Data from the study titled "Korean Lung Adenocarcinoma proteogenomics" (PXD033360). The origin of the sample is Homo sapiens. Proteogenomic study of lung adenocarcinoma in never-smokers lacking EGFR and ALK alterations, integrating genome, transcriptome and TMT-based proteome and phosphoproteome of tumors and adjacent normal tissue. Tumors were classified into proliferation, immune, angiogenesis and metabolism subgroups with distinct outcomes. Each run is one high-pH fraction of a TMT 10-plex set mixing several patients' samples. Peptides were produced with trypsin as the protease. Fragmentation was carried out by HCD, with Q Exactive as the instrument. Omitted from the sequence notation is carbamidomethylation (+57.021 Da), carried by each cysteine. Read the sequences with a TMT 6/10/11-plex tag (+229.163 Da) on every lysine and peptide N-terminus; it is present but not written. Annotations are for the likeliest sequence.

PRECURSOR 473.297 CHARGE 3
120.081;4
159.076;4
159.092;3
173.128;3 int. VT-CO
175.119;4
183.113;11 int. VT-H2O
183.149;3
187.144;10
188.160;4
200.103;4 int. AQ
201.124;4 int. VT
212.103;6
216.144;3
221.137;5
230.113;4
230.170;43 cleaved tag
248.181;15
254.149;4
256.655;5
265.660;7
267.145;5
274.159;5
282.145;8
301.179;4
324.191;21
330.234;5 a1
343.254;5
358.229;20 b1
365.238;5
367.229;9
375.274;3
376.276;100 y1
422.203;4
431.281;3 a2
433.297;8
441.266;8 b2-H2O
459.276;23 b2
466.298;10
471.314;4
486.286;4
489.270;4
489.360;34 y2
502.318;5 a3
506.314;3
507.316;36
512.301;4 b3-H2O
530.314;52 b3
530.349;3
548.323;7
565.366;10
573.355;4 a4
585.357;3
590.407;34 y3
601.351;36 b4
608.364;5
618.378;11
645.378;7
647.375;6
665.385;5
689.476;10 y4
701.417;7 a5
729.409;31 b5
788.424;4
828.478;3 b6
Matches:
1. QTAAQVTLK - 99%
Modified residues: only the fixed ones | Formula: C57[13C]8H114N14[15N]2O18 | Theoretical neutral mass: 1416.8706 Da | Bonds covered: 8 of 8 | From protein: Core histone macro-H2A.2 (MACROH2A2, Q9P0M6) | Position in protein: 324-332 | Species: Homo sapiens | Residues whose order the peaks leave open: none